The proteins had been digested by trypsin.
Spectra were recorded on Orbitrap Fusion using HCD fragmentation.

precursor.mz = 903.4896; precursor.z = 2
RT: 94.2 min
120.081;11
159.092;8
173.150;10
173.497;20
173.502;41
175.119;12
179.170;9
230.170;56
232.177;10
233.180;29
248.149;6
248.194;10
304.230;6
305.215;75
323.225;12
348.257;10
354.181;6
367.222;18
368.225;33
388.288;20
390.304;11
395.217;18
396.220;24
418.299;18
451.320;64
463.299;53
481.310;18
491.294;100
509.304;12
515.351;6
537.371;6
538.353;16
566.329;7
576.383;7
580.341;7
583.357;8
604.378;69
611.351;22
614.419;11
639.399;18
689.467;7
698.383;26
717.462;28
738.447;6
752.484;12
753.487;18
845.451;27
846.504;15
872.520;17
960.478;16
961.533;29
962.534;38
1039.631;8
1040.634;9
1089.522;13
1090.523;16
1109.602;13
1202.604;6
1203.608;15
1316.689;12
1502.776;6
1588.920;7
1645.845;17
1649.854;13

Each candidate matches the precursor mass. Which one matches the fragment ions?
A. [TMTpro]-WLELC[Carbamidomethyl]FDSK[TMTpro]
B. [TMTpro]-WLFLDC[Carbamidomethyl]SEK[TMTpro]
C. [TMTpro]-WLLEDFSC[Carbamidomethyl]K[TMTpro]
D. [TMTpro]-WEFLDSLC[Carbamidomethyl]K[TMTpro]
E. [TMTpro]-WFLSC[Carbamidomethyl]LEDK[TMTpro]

C, sequence [TMTpro]-WLLEDFSC[Carbamidomethyl]K[TMTpro]. Tally of matched b and y ions: 7 for A, 4 for B, 12 for C, 3 for D and 2 for E.

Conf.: 99%
Labelled peaks: 451.320 [y1], 611.351 [y2], 698.383 [y3], 845.451 [y4], 960.478 [y5], 1089.522 [y6], 1202.604 [y7], 491.294 [b1], 604.378 [b2], 717.462 [b3], 846.504 [b4], 961.533 [b5], 463.299 [a1], 576.383 [a2], 689.467 [a3], 120.081 [imm F], 159.092 [imm W], 305.215 [cleaved tag], 1090.523 [y6 isotope]